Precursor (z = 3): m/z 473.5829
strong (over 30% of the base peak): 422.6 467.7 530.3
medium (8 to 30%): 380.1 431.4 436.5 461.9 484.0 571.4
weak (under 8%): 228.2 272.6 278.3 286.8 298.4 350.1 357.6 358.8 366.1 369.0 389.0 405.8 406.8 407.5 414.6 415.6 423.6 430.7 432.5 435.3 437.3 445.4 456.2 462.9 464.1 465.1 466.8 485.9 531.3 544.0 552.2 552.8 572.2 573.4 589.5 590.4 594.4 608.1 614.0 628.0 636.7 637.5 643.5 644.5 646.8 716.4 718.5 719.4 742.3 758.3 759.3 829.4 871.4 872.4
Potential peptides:
1. EWHHWLVGNIK (confident, 99%)
PTMs: none
Chemical formula: C68H95N19O15
Monoisotopic mass: 1417.7255 Da
Precursor error: +1.0 ppm
Share of listed intensity explained: 60%
Bond coverage: 5 of 10
Order taken from the database: E1-H3, G8-K11
Fragment assignments: 467.7 (p-H2O+++) | 530.3 (y5) | 436.5 (b6-H2O++) | 431.4 (y4) | 571.4 (b9-H2O++) | 380.1 (b5-H2O++) | 484.0 (y8++) | 531.3 (y5 13C) | 643.5 (y6) | 415.6 (y7++) | 445.4 (b6++) | 435.3 (b3-H2O) | 432.5 (y4 13C) | 644.5 (y6 13C)

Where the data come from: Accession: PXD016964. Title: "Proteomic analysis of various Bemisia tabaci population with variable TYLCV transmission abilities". The sample was obtained from Bemisia tabaci. Whole-body proteomes of nine laboratory-reared whitefly populations from two cryptic species (MEAM1 and MED) differing in their ability to transmit Tomato yellow leaf curl virus were compared. The aim was to find insect and bacterial symbiont proteins associated with efficient virus transmission, with three biological and three technical replicates per population. Conditions of this sample: material: whole adult insects; medium: cotton seedlings. Peptides were generated by digestion with trypsin. Instrument for these spectra: LTQ Orbitrap Velos. MS2 resolution: low (0.5 m/z tolerance).